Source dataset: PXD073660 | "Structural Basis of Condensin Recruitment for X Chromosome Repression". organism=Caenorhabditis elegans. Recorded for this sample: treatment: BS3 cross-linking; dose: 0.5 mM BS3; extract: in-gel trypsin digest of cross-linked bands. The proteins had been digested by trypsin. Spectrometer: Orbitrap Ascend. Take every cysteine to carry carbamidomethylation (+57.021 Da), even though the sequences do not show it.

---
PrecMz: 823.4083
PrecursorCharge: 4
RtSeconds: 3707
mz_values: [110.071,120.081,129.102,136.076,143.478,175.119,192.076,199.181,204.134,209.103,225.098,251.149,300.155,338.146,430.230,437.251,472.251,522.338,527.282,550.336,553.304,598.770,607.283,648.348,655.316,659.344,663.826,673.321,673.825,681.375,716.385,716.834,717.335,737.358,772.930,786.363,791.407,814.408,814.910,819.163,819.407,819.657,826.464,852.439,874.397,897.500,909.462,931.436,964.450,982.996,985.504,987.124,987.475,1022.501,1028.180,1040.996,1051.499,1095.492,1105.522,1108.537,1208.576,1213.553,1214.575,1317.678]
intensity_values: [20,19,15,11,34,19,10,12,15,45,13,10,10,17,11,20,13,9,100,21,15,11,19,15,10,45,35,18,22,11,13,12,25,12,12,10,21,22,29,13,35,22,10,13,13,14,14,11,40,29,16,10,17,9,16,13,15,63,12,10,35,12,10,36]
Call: AHESVNKDFGQIFNCLLPDAHASLVPPEGK
Probability: 90%
Error: -4.5 ppm
Intensity explained: 50%
Backbone bonds with an ion: 14 of 29
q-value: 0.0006
From protein: Mitotic chromosome and X-chromosome-associated protein mix-1 (mix-1, Q09591)
Neutral mass: 3289.604 Da
Order not fixed by the main ion series: A1-H2, S4-Q11, P18-D19, A20-H21, S23-V25, P27-E28, G29-K30
Assignments: imm H at 110.071; imm F at 120.081; y1-H2O at 129.102; y2 at 204.134; b2 at 209.103; b3 at 338.146; y4 at 430.230; y5 at 527.282; y11 2+ at 553.304; b11-NH3 2+ at 598.770; b11 2+ at 607.283; b12-NH3 2+ at 655.316; y13 2+ at 659.344; b12 2+ at 663.826; b13 2+ at 737.358; p-NH3 4+ at 819.163; p-NH3 4+ 13C at 819.407; p-NH3 4+ 13C2 at 819.657; y8 at 826.464; y16 2+ at 852.439; b15 2+ at 874.397; y9 at 897.500; y17 2+ at 909.462; y18 2+ at 982.996; b17 2+ at 987.475; y28 3+ at 1028.180; b11 at 1213.553; y13 at 1317.678